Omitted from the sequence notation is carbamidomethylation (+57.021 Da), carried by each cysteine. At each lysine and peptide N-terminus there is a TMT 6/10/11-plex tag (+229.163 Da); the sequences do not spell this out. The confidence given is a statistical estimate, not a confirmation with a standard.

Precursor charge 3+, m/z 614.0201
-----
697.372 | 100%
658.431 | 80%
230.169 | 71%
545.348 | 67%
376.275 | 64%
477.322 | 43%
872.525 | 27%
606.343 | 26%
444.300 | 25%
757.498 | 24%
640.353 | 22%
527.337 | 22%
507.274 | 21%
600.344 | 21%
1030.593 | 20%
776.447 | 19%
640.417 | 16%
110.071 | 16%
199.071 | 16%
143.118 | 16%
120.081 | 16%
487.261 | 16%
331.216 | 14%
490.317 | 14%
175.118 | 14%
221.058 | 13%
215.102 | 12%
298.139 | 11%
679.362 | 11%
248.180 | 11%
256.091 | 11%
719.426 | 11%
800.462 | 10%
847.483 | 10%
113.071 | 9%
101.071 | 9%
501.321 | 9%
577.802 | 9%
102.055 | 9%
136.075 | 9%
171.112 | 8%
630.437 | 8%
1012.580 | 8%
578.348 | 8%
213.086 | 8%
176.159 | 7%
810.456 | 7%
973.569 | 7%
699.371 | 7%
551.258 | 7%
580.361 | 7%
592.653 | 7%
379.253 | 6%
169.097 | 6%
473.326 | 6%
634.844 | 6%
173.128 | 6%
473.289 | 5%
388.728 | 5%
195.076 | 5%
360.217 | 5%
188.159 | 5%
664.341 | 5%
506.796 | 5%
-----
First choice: TLTIVDTGIGM[+31.9898]TK
Match confidence: uncertain, 45%
Not ruled out: TLTLVDTGIGM[+31.9898]TK - uncertain, 45%
Interpreted peaks under the best match: 143.118 is internal GI-CO, 171.112 is internal GI, 215.102 is internal VD, 221.058 is internal GM[+31.9898], 230.169 is intact tag, 331.216 is b1, 376.275 is y1, 444.300 is b2, 477.322 is y2, 527.337 is b3-H2O, 545.348 is b3, 630.437 is a4, 640.353 is y3, 640.417 is b4-H2O, 658.431 is b4, 679.362 is y4-H2O, 697.372 is y4, 757.498 is b5, 810.456 is y5, 872.525 is b6, 973.569 is b7, 1012.580 is b8-H2O, 1030.593 is b8

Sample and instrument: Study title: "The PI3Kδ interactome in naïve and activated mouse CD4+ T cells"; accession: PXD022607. Organism: Mus musculus. Conditions of this sample: material: CD4+ T cell blasts; extract: streptavidin affinity purification; mixed: p110δ-AviTag vs control pull-down, unstimulated vs TCR-stimulated. The peptides result from digestion with trypsin. The spectra come from Q Exactive Plus, and fragmentation was by HCD.